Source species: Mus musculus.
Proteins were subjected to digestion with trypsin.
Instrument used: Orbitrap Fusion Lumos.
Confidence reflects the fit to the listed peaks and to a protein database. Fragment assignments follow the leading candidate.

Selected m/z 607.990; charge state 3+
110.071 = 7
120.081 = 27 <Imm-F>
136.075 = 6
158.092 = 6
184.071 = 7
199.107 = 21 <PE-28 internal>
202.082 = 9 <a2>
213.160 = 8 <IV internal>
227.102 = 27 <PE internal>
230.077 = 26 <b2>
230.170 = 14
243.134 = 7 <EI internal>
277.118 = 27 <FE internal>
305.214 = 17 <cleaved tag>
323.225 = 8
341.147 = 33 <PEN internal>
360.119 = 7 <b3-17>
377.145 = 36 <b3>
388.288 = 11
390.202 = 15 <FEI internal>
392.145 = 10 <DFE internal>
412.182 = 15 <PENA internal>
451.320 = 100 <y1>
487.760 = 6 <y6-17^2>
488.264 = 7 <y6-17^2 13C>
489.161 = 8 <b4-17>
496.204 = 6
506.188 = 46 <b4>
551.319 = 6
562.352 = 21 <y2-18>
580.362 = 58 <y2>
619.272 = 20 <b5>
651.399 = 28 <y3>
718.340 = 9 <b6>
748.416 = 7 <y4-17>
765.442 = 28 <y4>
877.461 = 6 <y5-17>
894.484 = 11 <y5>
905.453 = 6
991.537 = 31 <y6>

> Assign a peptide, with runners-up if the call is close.
- NDFEIVLPENAEK[TMTpro]	near certain

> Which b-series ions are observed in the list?
b2, b3, b4, b5 and b6.

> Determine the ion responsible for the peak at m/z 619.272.
For m/z 619.272, the assignment is b5: the first 5 residues (NDFEI), charge 1+.

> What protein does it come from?
Cell division cycle 5-like protein (Cdc5l, Q6A068), residues 488 to 500 (shared; other genes: 5).

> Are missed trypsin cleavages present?
None present.